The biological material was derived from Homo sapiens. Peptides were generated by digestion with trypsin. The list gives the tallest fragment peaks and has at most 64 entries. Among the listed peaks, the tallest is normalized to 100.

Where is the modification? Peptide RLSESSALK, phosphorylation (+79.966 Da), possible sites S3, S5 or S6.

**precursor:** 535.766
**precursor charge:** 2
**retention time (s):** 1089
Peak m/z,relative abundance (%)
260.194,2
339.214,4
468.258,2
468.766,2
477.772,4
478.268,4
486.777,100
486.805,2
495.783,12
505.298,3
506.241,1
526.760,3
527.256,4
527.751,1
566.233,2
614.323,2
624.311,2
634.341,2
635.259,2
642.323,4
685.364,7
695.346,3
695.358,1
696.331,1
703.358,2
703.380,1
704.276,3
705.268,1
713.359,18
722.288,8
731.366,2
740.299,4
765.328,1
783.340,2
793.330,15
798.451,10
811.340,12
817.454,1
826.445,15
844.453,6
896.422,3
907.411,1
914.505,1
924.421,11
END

Putting the modification on S3 matches y5 at 505.298, b4 at 566.233 and y6 at 634.341; putting it on S5 does not. Putting the modification on S3 matches y5 at 505.298, b4 at 566.233 and y6 at 634.341; putting it on S6 does not. The modification is placed on S3, which gives RLS(ph)ESSALK.

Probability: 0.99
Peaks accounted for: y2 260.194 | b3-H3PO4 339.214 | b4-H3PO4 468.258 | precursor-H3PO4^2+ 486.777 | y5 505.298 | precursor-H2O^2+ 526.760 | precursor-NH3^2+ 527.256 | b4 566.233 | y6 634.341 | b5-H2O 635.259 | b6-H3PO4 642.323 | y7-H3PO4 703.358 | b7-H3PO4 713.359 | b6-H2O 722.288 | b6 740.299 | a7 783.340 | b7-H2O 793.330 | b7 811.340 | b8-H3PO4 826.445 | y8-H2O 896.422 | b8 924.421